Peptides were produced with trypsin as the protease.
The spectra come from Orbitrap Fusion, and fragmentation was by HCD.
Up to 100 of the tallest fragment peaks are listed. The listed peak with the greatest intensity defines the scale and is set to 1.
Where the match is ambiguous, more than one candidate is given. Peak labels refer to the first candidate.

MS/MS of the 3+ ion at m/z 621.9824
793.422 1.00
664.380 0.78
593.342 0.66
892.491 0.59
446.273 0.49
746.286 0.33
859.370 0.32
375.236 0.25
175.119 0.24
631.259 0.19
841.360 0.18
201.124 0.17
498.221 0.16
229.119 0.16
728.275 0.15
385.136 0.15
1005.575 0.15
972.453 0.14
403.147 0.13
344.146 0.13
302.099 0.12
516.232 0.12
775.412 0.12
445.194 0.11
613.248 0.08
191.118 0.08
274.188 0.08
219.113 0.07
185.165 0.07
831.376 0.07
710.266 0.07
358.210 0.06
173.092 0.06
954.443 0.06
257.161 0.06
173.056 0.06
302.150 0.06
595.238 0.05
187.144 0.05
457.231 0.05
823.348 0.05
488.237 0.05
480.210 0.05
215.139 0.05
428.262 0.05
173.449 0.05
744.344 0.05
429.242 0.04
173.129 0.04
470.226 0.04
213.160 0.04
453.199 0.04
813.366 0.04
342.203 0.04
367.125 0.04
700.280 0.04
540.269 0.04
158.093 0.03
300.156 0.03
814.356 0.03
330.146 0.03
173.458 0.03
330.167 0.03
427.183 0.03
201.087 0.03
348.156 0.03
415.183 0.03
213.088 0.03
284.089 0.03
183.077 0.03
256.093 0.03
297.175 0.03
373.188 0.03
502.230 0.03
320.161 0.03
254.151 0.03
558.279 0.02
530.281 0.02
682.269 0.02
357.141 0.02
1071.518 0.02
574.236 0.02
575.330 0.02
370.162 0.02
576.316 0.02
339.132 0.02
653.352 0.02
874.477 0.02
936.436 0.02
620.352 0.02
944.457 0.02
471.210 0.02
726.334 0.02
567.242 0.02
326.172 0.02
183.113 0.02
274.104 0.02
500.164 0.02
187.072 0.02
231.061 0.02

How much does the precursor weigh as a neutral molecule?
The value is 1862.925 Da, the product of (m/z − 1.00728) and 3.

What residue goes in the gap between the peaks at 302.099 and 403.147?
That is a gap of 101.048, so it matches threonine (T) (residue mass 101.048).

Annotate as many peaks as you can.
175.119  y1+
274.188  y2+
375.236  y3+
446.273  y4+
593.342  y5+
297.175  y5++
664.380  y6+
793.422  y7+
892.491  y8+
1005.575  y9+
173.056  b2+
302.099  b3+
403.147  b4+
516.232  b5+
631.259  b6+
746.286  b7+
859.370  b8+
972.453  b9+
1071.518  b10+
158.093  y1-NH3+
257.161  y2-NH3+
358.210  y3-NH3+
428.262  y4-H2O+
429.242  y4-NH3+
575.330  y5-H2O+
576.316  y5-NH3+
775.412  y7-H2O+
874.477  y8-H2O+
284.089  b3-H2O+
385.136  b4-H2O+
498.221  b5-H2O+
613.248  b6-H2O+
728.275  b7-H2O+
841.360  b8-H2O+
954.443  b9-H2O+
274.104  a3+
488.237  a5+
831.376  a8+
944.457  a9+
173.092  internal AT
173.129  internal TV-CO
183.077  internal EA-H2O
183.113  internal TV-H2O
185.165  internal LV-CO
187.072  internal GE
187.144  internal TL-CO
191.118  internal AF-CO
201.087  internal EA
201.124  internal TV
213.160  internal LV
215.139  internal TL
219.113  internal AF
229.119  internal LD
231.061  internal DD
300.156  internal VEA
302.150  internal FAT-H2O
320.161  internal FAT
330.146  internal EAF-H2O
330.167  internal TLD
342.203  internal DIL
344.146  internal LDD
348.156  internal EAF
445.194  internal TLDD
457.231  internal LDDI

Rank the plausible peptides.
1) N[Deamidated]GETLDDILVEAFATVR	firm, 99%

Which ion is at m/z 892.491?
mz=892.491; ion=y8+; description=the last 8 residues (VEAFATVR), charge 1+